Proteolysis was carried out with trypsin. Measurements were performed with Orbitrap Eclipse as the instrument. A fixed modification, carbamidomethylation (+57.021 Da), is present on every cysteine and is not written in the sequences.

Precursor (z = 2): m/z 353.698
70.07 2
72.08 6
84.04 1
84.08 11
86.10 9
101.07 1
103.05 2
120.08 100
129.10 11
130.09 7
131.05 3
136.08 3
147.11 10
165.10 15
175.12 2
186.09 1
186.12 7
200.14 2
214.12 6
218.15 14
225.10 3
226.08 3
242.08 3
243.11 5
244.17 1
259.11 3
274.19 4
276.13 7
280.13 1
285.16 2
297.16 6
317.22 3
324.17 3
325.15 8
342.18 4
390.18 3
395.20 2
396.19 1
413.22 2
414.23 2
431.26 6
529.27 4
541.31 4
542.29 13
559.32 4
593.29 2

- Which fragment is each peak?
  120.08 imm(F)
218.15 y2
129.10 y1-H2O
84.08 imm(K-NH3)
147.11 y1
325.15 b4-NH3
130.09 y1-NH3
214.12 internal GGV
72.08 imm(V)
243.11 b3
342.18 b4
225.10 b3-H2O
226.08 b3-NH3
324.17 b4-H2O
200.14 y2-H2O
84.04 imm(Q-NH3)
101.07 a1

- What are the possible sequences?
  QGGVFAK
Probability correct: 0.99

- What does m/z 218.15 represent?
  Identity of m/z 218.15: y2 - the last 2 residues (AK), charge 1+.

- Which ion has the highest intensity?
  You are looking at imm(F) at m/z 120.08, which corresponds to the immonium ion of phenylalanine.